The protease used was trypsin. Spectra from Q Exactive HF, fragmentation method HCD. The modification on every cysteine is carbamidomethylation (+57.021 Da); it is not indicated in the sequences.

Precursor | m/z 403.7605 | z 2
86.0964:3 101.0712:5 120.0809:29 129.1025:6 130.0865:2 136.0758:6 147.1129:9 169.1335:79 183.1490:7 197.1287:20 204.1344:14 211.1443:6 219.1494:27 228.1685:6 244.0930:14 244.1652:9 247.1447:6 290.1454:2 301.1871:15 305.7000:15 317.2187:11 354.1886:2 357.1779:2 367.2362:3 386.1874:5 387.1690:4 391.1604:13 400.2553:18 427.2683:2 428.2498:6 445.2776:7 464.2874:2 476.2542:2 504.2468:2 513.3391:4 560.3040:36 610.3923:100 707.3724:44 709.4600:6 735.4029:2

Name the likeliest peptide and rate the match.
PVPIVGPK [confident]

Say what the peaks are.
86.10 imm L/I, 129.10 y1-H2O, 130.09 y1-NH3, 147.11 y1, 169.13 a2, 183.15 int(PI-CO), 197.13 b2, 211.14 int(PI), 244.17 y2, 301.19 y3, 305.70 y6++, 367.24 int(PIVG), 400.26 y4, 464.29 int(PIVGP), 513.34 y5, 610.39 y6, 709.46 y7